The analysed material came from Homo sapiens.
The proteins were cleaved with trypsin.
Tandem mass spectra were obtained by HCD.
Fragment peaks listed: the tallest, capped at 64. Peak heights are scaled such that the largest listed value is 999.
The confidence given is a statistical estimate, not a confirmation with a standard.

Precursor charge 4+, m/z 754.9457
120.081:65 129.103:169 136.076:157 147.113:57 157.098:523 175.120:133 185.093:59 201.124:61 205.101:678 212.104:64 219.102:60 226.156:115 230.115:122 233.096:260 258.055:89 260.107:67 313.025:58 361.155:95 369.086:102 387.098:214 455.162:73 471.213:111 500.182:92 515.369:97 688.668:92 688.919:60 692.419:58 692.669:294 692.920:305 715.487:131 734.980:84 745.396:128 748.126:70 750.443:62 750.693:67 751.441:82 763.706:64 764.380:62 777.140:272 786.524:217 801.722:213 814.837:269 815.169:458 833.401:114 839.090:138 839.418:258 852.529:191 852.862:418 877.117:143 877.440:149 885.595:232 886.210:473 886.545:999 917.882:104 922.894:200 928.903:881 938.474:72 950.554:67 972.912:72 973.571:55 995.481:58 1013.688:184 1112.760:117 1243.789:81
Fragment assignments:
175.12 y1
515.37 y4
715.49 y6
786.52 y7
885.60 y8
1013.69 y9
1112.76 y10
1243.79 y11
734.98 y13^2
748.13 y19^3
777.14 y20^3
814.84 y21^3
852.53 y22^3
886.21 y23^3
928.90 y24^3
233.10 b2
361.16 b3
205.10 a2
750.44 p-18^4
750.69 p-17^4
201.12 internal-LS
212.10 internal-NP
226.16 internal-PK
230.12 internal-QT
260.11 internal-MQ
136.08 immonium Y
815.17 y21^3 M+1
852.86 y22^3 M+1
886.55 y23^3 M+1
Best match: TMQTLLSLVRQYNPKMVKVASLLVKR
Match probability: 99%
Alternative assignments: -
PTMs: none
Elemental formula: C135H238N38O35S2
Precursor error: +2.8 ppm
Share of listed intensity explained: 61%
Protein: Hypoxanthine-guanine phosphoribosyltransferase (HPRT1, P00492)
Protein positions: 142-167
Protein's organism: Homo sapiens
Observed mass: 3015.754 Da
Stretches of unproven order: T1-M2, L8-N13, P14-K15, S21-L22, L23-K25